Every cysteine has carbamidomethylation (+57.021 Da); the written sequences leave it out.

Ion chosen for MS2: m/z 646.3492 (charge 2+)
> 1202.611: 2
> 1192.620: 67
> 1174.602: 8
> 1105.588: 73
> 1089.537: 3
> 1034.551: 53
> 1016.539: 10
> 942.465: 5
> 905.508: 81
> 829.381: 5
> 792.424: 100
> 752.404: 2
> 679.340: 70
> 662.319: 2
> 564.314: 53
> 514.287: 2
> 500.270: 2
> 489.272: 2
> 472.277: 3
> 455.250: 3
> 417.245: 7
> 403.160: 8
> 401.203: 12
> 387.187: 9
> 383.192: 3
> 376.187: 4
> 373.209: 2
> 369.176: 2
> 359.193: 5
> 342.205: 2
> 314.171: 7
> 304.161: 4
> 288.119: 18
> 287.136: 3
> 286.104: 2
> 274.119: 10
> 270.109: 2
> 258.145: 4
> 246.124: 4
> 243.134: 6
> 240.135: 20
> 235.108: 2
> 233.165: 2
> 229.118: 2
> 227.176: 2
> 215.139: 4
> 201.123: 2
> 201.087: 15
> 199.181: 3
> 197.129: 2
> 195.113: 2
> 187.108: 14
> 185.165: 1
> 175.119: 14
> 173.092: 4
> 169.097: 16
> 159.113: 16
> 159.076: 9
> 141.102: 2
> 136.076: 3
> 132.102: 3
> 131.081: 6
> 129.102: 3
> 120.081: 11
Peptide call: VSAELLDFIER
Reliability: 99%
Next best: none
Calculated monoisotopic mass: 1290.6820 Da
Mass error: +1.5 ppm
Explained intensity: 91%
Backbone bonds with an ion: 10 of 10
Residues whose order the peaks leave open: none
Peak labels:
* 792.424 = y6
* 905.508 = y7
* 1105.588 = y9
* 679.340 = y5
* 1192.620 = y10
* 1034.551 = y8
* 564.314 = y4
* 240.135 = b3-H2O
* 288.119 = int. SAE
* 169.097 = b2-H2O
* 159.113 = a2
* 201.087 = int. AE
* 187.108 = b2
* 175.119 = y1
* 401.203 = int. SAEL
* 120.081 = imm. F
* 1016.539 = y8-H2O
* 387.187 = b4
* 159.076 = int. SA
* 1174.602 = y10-H2O
* 314.171 = int. AEL
* 417.245 = y3
* 131.081 = int. SA-CO
* 243.134 = int. EL
* 359.193 = a4
* 304.161 = y2
* 173.092 = int. AE-CO
* 215.139 = int. EL-CO
* 258.145 = b3
* 376.187 = int. LDF
* 199.181 = int. LL-CO
* 287.136 = y2-NH3
* 472.277 = a5
* 500.270 = b5
* 201.123 = int. LD-CO
* 270.109 = int. SAE-H2O
* 342.205 = int. LLD
* 369.176 = b4-H2O
* 229.118 = int. LD
* 227.176 = int. LL
* 489.272 = int. LLDF
* 662.319 = y5-NH3

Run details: Enzyme: trypsin. Spectra were acquired on Orbitrap Exploris 480.